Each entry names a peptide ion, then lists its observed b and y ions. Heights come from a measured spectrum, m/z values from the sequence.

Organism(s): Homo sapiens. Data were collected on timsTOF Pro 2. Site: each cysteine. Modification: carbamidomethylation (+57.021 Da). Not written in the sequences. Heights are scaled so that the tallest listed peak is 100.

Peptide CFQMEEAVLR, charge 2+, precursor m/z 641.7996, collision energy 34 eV
<peaks>
m/z: 308.106 | intensity: 31 | ann: b2
m/z: 387.271 | intensity: 36 | ann: y3
m/z: 436.165 | intensity: 62 | ann: b3
m/z: 458.309 | intensity: 45 | ann: y4
m/z: 567.205 | intensity: 35 | ann: b4
m/z: 587.351 | intensity: 56 | ann: y5
m/z: 716.394 | intensity: 46 | ann: y6
m/z: 847.434 | intensity: 100 | ann: y7
m/z: 975.493 | intensity: 54 | ann: y8
m/z: 1122.561 | intensity: 60 | ann: y9
</peaks>

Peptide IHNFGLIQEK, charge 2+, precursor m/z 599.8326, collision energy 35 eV
<peaks>
m/z: 251.150 | intensity: 100 | ann: b2
m/z: 276.155 | intensity: 70 | ann: y2
m/z: 365.193 | intensity: 37 | ann: b3
m/z: 404.214 | intensity: 72 | ann: y3
m/z: 512.262 | intensity: 44 | ann: b4
m/z: 517.298 | intensity: 59 | ann: y4
m/z: 569.283 | intensity: 31 | ann: b5
m/z: 630.382 | intensity: 15 | ann: y5
m/z: 682.367 | intensity: 46 | ann: b6
m/z: 687.404 | intensity: 72 | ann: y6
m/z: 795.451 | intensity: 48 | ann: b7
m/z: 834.472 | intensity: 66 | ann: y7
m/z: 923.510 | intensity: 52 | ann: b8
m/z: 948.515 | intensity: 69 | ann: y8
m/z: 1052.552 | intensity: 54 | ann: b9
</peaks>

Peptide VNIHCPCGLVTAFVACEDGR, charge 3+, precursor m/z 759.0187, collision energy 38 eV
<peaks>
m/z: 441.191 | intensity: 50 | ann: b7^2
m/z: 464.262 | intensity: 20 | ann: b4
m/z: 476.210 | intensity: 4 | ann: y4
m/z: 477.211 | intensity: 83 | ann: y8^2
m/z: 512.729 | intensity: 35 | ann: y9^2
m/z: 526.244 | intensity: 24 | ann: b9^2
m/z: 575.778 | intensity: 41 | ann: b10^2
m/z: 624.292 | intensity: 20 | ann: b5
m/z: 626.302 | intensity: 27 | ann: b11^2
m/z: 636.241 | intensity: 48 | ann: y5
m/z: 661.821 | intensity: 100 | ann: b12^2
m/z: 707.278 | intensity: 44 | ann: y6
m/z: 735.355 | intensity: 47 | ann: b13^2
m/z: 806.346 | intensity: 84 | ann: y7
m/z: 881.376 | intensity: 21 | ann: b7
m/z: 938.397 | intensity: 25 | ann: b8
m/z: 953.415 | intensity: 16 | ann: y8
m/z: 1024.452 | intensity: 29 | ann: y9
m/z: 1051.481 | intensity: 43 | ann: b9
m/z: 1125.499 | intensity: 23 | ann: y10
m/z: 1150.550 | intensity: 13 | ann: b10
m/z: 1224.568 | intensity: 23 | ann: y11
m/z: 1322.634 | intensity: 4 | ann: b12
</peaks>

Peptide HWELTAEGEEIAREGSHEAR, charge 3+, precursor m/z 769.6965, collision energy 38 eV
<peaks>
m/z: 324.146 | intensity: 38 | ann: b2
m/z: 453.188 | intensity: 24 | ann: b3
m/z: 566.272 | intensity: 34 | ann: b4
m/z: 627.813 | intensity: 43 | ann: y11^2
m/z: 648.299 | intensity: 50 | ann: b11^2
m/z: 656.311 | intensity: 27 | ann: y6
m/z: 667.320 | intensity: 20 | ann: b5
m/z: 692.334 | intensity: 28 | ann: y12^2
m/z: 720.845 | intensity: 60 | ann: y13^2
m/z: 738.357 | intensity: 39 | ann: b6
m/z: 761.868 | intensity: 34 | ann: b13^2
m/z: 785.354 | intensity: 44 | ann: y7
m/z: 785.366 | intensity: 51 | ann: y14^2
m/z: 820.885 | intensity: 33 | ann: y15^2
m/z: 867.400 | intensity: 28 | ann: b7
m/z: 871.409 | intensity: 48 | ann: y16^2
m/z: 898.416 | intensity: 31 | ann: b16^2
m/z: 927.951 | intensity: 22 | ann: y17^2
m/z: 992.472 | intensity: 100 | ann: y18^2
m/z: 1031.467 | intensity: 40 | ann: b18^2
m/z: 1053.464 | intensity: 37 | ann: b9
m/z: 1085.512 | intensity: 48 | ann: y19^2
m/z: 1182.506 | intensity: 41 | ann: b10
</peaks>

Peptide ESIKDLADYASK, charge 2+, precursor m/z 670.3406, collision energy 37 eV
<peaks>
m/z: 234.145 | intensity: 17 | ann: y2
m/z: 305.182 | intensity: 61 | ann: y3
m/z: 458.261 | intensity: 58 | ann: b4
m/z: 468.245 | intensity: 50 | ann: y4
m/z: 573.288 | intensity: 75 | ann: b5
m/z: 583.272 | intensity: 45 | ann: y5
m/z: 654.309 | intensity: 69 | ann: y6
m/z: 686.372 | intensity: 50 | ann: b6
m/z: 757.409 | intensity: 44 | ann: b7
m/z: 767.393 | intensity: 100 | ann: y7
m/z: 872.436 | intensity: 41 | ann: b8
m/z: 882.420 | intensity: 64 | ann: y8
m/z: 1010.515 | intensity: 61 | ann: y9
m/z: 1035.499 | intensity: 9 | ann: b9
m/z: 1106.536 | intensity: 40 | ann: b10
m/z: 1123.599 | intensity: 45 | ann: y10
m/z: 1193.568 | intensity: 57 | ann: b11
</peaks>

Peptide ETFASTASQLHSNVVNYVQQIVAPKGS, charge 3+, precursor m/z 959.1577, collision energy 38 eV
<peaks>
m/z: 388.219 | intensity: 79 | ann: y4
m/z: 449.203 | intensity: 35 | ann: b4
m/z: 459.256 | intensity: 62 | ann: y5
m/z: 464.267 | intensity: 53 | ann: y9^2
m/z: 513.801 | intensity: 43 | ann: y10^2
m/z: 536.235 | intensity: 40 | ann: b5
m/z: 558.325 | intensity: 100 | ann: y6
m/z: 637.283 | intensity: 44 | ann: b6
m/z: 652.354 | intensity: 37 | ann: y12^2
m/z: 671.409 | intensity: 55 | ann: y7
m/z: 687.818 | intensity: 39 | ann: b13^2
m/z: 708.320 | intensity: 57 | ann: b7
m/z: 737.352 | intensity: 70 | ann: b14^2
m/z: 786.886 | intensity: 50 | ann: b15^2
m/z: 795.352 | intensity: 40 | ann: b8
m/z: 799.467 | intensity: 34 | ann: y8
m/z: 843.908 | intensity: 64 | ann: b16^2
m/z: 923.411 | intensity: 8 | ann: b9
m/z: 925.439 | intensity: 65 | ann: b17^2
m/z: 927.526 | intensity: 16 | ann: y9
m/z: 974.974 | intensity: 68 | ann: b18^2
m/z: 1026.594 | intensity: 23 | ann: y10
m/z: 1084.577 | intensity: 49 | ann: y20^2
m/z: 1103.032 | intensity: 72 | ann: b20^2
m/z: 1120.095 | intensity: 36 | ann: y21^2
m/z: 1159.574 | intensity: 89 | ann: b21^2
m/z: 1209.108 | intensity: 66 | ann: b22^2
m/z: 1214.135 | intensity: 85 | ann: y23^2
m/z: 1244.627 | intensity: 39 | ann: b23^2
m/z: 1249.654 | intensity: 73 | ann: y24^2
m/z: 1303.700 | intensity: 32 | ann: y12
m/z: 1323.188 | intensity: 19 | ann: y25^2
m/z: 1473.697 | intensity: 25 | ann: b14
</peaks>

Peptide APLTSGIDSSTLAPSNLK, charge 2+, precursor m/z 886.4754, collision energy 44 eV
<peaks>
m/z: 383.229 | intensity: 55 | ann: b4
m/z: 461.272 | intensity: 38 | ann: y4
m/z: 470.261 | intensity: 29 | ann: b5
m/z: 527.282 | intensity: 30 | ann: b6
m/z: 558.325 | intensity: 88 | ann: y5
m/z: 629.362 | intensity: 40 | ann: y6
m/z: 640.366 | intensity: 63 | ann: b7
m/z: 742.446 | intensity: 16 | ann: y7
m/z: 755.393 | intensity: 100 | ann: b8
m/z: 842.425 | intensity: 50 | ann: b9
m/z: 843.493 | intensity: 21 | ann: y8
m/z: 929.457 | intensity: 57 | ann: b10
m/z: 930.525 | intensity: 74 | ann: y9
m/z: 1017.557 | intensity: 95 | ann: y10
m/z: 1132.584 | intensity: 32 | ann: y11
m/z: 1143.589 | intensity: 34 | ann: b12
m/z: 1214.626 | intensity: 42 | ann: b13
m/z: 1245.668 | intensity: 6 | ann: y12
m/z: 1302.690 | intensity: 33 | ann: y13
m/z: 1389.722 | intensity: 54 | ann: y14
m/z: 1398.711 | intensity: 48 | ann: b15
m/z: 1490.770 | intensity: 34 | ann: y15
m/z: 1603.854 | intensity: 40 | ann: y16
</peaks>